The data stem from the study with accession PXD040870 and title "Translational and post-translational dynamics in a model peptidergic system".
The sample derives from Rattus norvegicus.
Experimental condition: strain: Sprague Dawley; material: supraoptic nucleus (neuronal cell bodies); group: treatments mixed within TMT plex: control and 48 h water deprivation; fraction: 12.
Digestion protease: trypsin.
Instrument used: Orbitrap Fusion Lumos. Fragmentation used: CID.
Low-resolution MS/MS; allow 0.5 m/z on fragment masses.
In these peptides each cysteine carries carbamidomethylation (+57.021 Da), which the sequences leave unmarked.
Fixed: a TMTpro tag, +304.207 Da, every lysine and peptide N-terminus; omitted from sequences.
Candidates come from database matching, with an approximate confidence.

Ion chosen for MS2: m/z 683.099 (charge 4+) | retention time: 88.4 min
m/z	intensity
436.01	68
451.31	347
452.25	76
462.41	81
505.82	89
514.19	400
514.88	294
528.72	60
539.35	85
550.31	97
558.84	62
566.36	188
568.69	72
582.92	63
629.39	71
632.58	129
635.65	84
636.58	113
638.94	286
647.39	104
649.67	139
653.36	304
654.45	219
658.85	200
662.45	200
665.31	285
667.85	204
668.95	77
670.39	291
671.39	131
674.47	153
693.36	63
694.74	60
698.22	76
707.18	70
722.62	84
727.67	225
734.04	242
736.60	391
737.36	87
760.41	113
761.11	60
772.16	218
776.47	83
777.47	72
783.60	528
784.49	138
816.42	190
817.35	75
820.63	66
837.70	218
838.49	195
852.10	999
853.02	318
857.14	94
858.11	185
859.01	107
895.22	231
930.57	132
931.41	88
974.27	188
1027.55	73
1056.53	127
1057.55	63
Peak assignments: [(451.31, "y1"), (566.36, "y2"), (653.36, "y3"), (816.42, "y4"), (1027.55, "y6"), (514.19, "y6++"), (582.92, "y7++"), (667.85, "y9++"), (736.60, "y10++"), (772.16, "y11++"), (837.70, "y12++"), (895.22, "y13++"), (974.27, "y15++"), (539.35, "b2"), (670.39, "b3"), (1056.53, "b7"), (734.04, "b11++"), (783.60, "b12++"), (852.10, "b13++"), (930.57, "y5 or y14++"), (452.25, "y1 13C"), (671.39, "b3 13C"), (817.35, "y4 13C"), (1057.55, "b7 13C")]
Ranked matches:
- SFMISADMAHAVHPNYSDK	almost certain, 99%
Molecular formula: C108[13C]14H187N27[15N]4O35S2
Monoisotopic mass: 2728.3598 Da
Explained intensity: 53%
Bond coverage: 15 of 18
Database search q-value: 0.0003
From protein: Aspartyl aminopeptidase (Dnpep, A6JW17)
Position in protein: 345-363
Protein's organism: Rattus norvegicus
Residues the ladder does not order: S1-F2, S5-A6, P14-N15